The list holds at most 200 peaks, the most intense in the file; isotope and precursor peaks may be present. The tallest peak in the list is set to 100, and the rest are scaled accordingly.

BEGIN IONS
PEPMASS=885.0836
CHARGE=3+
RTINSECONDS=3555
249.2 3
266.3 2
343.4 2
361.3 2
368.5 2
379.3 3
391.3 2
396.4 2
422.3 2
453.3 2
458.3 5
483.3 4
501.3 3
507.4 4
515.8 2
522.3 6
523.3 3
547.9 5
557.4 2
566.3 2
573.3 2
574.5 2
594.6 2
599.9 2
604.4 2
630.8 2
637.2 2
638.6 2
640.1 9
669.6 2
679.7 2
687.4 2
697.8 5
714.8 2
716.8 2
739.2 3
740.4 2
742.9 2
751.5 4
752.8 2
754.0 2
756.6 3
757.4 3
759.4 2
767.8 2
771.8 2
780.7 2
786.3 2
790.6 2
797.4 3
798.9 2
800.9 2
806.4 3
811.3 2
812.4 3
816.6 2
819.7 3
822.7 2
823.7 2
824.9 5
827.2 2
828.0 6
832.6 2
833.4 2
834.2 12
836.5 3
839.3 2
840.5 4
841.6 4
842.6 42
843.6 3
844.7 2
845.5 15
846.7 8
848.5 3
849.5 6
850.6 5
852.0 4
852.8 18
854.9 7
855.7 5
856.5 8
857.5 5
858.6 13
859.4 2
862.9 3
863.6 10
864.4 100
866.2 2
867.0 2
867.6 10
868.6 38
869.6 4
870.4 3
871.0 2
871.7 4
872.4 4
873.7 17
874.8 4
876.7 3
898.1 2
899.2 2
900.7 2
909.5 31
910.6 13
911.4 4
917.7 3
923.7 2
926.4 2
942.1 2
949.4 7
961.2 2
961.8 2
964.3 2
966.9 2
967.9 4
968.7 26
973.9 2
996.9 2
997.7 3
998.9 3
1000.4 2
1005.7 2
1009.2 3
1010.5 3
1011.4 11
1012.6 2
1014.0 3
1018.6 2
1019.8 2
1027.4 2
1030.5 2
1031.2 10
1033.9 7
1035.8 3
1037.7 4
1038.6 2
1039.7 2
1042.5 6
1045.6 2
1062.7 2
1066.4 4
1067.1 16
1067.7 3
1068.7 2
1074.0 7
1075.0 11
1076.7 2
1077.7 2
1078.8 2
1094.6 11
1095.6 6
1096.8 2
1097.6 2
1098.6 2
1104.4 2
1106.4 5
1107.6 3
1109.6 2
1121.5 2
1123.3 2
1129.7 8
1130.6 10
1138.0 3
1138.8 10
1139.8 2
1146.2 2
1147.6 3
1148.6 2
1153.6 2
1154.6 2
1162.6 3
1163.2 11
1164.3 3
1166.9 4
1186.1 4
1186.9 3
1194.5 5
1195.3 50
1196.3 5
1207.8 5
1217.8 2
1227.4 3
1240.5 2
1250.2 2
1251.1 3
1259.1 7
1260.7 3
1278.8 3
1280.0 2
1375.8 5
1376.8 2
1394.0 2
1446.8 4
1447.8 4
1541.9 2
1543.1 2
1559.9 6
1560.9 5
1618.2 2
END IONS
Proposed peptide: HQIQSYTC(cam)EIDALK(cam)GTNDSLM(ox)R [0.75]
Peak identities:
266.3: b2
507.4: b4
640.1: y11 2+
751.5: y6
757.4: b6
858.6: b7
859.4: b7 isotope
864.4: b14-H2O 2+ or b14-NH3 2+
909.5: y8
910.6: y8 isotope
1094.6: y9
1095.6: y9 isotope
1130.6: b9-NH3
1147.6: b9
1148.6: b9 isotope
1207.8: y10
1278.8: y11
1446.8: b12
1447.8: b12 isotope
1559.9: b13
1560.9: b13 isotope

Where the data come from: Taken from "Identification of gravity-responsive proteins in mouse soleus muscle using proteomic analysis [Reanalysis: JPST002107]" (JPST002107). The sample was taken from Mus musculus. Proteomic study of mouse soleus muscle under altered gravity (spaceflight, hypergravity and hindlimb unloading) to find gravity-responsive proteins linked to muscle and bone loss. Muscles from male C57BL/6J mice were analysed against matched controls, and soluble and insoluble protein fractions appear to have been measured separately. Recorded for this sample: strain: C57BL/6J; material: soleus muscle; treatment: hypergravity. The protein sample was treated with trypsin for digestion. The peptides were measured on LTQ Orbitrap Elite. Fragment tolerance: 0.5 m/z.